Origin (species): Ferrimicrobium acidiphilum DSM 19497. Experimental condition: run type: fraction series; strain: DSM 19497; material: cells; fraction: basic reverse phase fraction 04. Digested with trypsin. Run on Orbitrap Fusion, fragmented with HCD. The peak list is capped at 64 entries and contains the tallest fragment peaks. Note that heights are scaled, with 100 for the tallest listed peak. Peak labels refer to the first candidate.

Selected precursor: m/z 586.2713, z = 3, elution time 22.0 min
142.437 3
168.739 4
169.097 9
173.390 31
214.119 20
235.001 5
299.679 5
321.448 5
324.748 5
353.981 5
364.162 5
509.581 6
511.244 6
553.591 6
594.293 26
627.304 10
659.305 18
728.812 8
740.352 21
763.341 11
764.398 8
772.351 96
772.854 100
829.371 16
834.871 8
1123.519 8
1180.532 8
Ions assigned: 772.85 is y14 2+ isotope, 772.35 is y14 2+, 594.29 is y5, 740.35 is y14-CH4SO 2+, 214.12 is b2, 659.31 is y12 2+, 829.37 is y15 2+, 763.34 is y14-H2O 2+, 627.30 is y12-CH4SO 2+, 1123.52 is y10, 1180.53 is y11, 764.40 is y7, 364.16 is internal PEH
Peptide: VNPEHGPM[+15.9949]N[+0.9840]GISTC[+57.0215]VK, 0.80
Neutral mass: 1755.792 Da